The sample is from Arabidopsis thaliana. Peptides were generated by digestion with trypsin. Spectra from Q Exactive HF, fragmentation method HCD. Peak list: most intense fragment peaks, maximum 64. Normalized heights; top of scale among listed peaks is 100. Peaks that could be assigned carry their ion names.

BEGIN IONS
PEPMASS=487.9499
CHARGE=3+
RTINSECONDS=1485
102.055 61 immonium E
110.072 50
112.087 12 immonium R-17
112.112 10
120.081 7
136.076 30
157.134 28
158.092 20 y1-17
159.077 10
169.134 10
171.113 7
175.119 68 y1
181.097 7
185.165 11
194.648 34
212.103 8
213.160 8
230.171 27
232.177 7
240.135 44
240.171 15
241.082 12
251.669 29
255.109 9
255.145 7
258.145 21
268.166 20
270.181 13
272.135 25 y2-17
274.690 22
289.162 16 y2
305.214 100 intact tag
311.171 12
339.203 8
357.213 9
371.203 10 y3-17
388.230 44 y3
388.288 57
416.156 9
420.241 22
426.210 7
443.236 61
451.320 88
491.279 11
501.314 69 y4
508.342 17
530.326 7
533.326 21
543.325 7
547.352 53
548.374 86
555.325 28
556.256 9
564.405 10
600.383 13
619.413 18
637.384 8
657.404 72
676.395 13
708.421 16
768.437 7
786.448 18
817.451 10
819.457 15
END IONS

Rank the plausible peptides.
(+304.21)-EEIERLVNR
Probability: 99%

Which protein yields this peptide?
Hypothetical protein At1g04090 (At1g04090, Q501D1), residues 523 to 531 (shared; other genes: 2).

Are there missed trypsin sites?
1 in total, after R5.

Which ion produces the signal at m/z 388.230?
What appears at m/z 388.230 is y3, namely the last 3 residues (VNR), charge 1+.

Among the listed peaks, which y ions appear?
y1, y2, y3 and y4.